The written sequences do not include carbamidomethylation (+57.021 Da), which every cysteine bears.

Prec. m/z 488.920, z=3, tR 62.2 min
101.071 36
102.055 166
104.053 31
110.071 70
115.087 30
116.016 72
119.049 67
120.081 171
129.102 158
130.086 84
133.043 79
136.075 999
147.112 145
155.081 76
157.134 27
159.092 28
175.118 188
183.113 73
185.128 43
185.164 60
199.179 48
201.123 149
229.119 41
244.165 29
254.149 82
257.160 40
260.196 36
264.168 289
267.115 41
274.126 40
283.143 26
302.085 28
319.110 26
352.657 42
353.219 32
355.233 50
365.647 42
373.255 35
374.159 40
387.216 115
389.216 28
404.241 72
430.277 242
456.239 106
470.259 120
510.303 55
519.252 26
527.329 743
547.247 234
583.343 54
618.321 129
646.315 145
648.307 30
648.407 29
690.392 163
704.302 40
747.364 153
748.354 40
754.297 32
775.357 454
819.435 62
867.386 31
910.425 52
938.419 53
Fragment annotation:
- y1 +R, 175.118
- y3 +VV, 373.255
- y4 +G, 430.277
- y5 +P, 527.329
- y5++, 264.168
- y6 +Y, 690.392
- y7 +E, 819.435
- b3 +RMV, 387.216
- b4 +C, 547.247
- b4++, 274.126
- b5 +V, 646.315
- b6 +E, 775.357
- b7 +Y, 938.419
- y2-NH3, 257.160
- y5-NH3, 510.303
- a4, 519.252
- a5, 618.321
- a6, 747.364
- a7, 910.425
- int(PG), 155.081
- int(VE-CO), 201.123
- int(VE), 229.119
- int(PGV), 254.149
- int(PGVV), 353.219
- immonium E, 102.055
- immonium M, 104.053
- immonium C(cam), 133.043
- immonium Y, 136.075
Ranking:
1. RMVCVEYPGVVR, 99%
Molecular formula: C63H105N19O17S2
Explained intensity: 70%
Backbone bonds with an ion: 8 of 11
Taxon: Homo sapiens
Measured neutral mass: 1463.738 Da
Residues whose order the peaks leave open: R1-V3

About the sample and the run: Species sampled: Homo sapiens. Recorded for this sample: material: cultured cells; fraction: HILIC fraction 10. Peptides were produced with trypsin as the protease. Fragmentation = HCD.